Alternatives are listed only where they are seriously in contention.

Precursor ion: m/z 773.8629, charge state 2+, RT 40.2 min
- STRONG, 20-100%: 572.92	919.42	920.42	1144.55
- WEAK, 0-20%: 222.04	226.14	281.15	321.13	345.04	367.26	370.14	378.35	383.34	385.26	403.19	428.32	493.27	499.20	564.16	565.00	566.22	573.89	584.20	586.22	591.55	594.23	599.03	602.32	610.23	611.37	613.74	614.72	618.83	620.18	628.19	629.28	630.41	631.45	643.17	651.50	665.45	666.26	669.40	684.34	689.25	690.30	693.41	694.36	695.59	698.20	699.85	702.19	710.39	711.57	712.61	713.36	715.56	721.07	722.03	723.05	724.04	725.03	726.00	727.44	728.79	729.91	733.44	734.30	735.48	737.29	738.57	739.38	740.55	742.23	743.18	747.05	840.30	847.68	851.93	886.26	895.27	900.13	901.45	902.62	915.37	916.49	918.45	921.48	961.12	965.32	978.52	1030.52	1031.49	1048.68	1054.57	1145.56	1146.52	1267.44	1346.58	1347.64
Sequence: EASDPQPEEADGGLK(+4)
Confidence in the match: 99%
Lower-ranked matches: none in contention
Chemical formula: C63H95[2H]4N17O28 | Calculated mass: 1545.7097 Da | Intensity explained: 50% | Cleavages seen: 8 of 14 | Protein match: F-actin-capping protein subunit alpha-1 (CAPZA1, P52907) | Protein positions: 104-118 | Precursor neutral mass: 1545.711 Da | Stretches of unproven order: E1-A2, S3-D4, P5-Q6, P7-E8, G13-K15
Peak annotations: 321.13 is y3, 378.35 is y4, 493.27 is y5, 564.16 is y6, 693.41 is y7, 919.42 is y9, 1144.55 is y11, 572.92 is y11 2+, 1346.58 is y13, 403.19 is b4, 628.19 is b6, 901.45 is y9-H2O, 610.23 is b6-H2O, 965.32 is b9-H2O, 629.28 is b6 isotope, 920.42 is y9 isotope, 1145.56 is y11 isotope

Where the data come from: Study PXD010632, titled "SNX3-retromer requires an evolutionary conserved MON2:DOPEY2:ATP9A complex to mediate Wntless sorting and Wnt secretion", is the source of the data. Source species: Homo sapiens. Protease for the digest: trypsin. How were the spectra acquired? On LTQ Orbitrap Velos, using CID. Expect fragment mass errors of up to 0.5 m/z.